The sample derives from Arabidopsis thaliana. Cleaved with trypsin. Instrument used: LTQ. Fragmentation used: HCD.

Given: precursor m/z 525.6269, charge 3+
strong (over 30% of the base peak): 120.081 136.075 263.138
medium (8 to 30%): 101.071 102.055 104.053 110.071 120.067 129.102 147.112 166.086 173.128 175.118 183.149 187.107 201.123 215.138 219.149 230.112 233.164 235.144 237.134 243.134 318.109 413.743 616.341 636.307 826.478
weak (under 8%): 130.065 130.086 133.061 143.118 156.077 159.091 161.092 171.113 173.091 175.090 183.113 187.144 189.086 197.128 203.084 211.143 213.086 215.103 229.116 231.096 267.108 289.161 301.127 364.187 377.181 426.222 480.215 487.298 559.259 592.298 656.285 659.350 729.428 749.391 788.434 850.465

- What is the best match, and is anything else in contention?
  HVNEVGIPIEIAQR, probability 0.99

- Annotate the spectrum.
    175.118 y1
  487.298 y4
  616.341 y5
  729.428 y6
  826.478 y7
  413.743 y7²⁺
  237.134 b2
  480.215 b4
  636.307 b6
  749.391 b7
  101.071 imm(Q)
  102.055 imm(E)
  110.071 imm(H)

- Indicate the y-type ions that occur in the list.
  y1, y4, y5, y6 and y7.

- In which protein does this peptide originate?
  DNA-directed RNA polymerase V subunit 1 (NRPE1, Q5D869), residues 335 to 348; number of other genes with the same peptide: 5.

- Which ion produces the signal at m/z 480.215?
  That's b4 at m/z 480.215, in other words the first 4 residues (HVNE), charge 1+.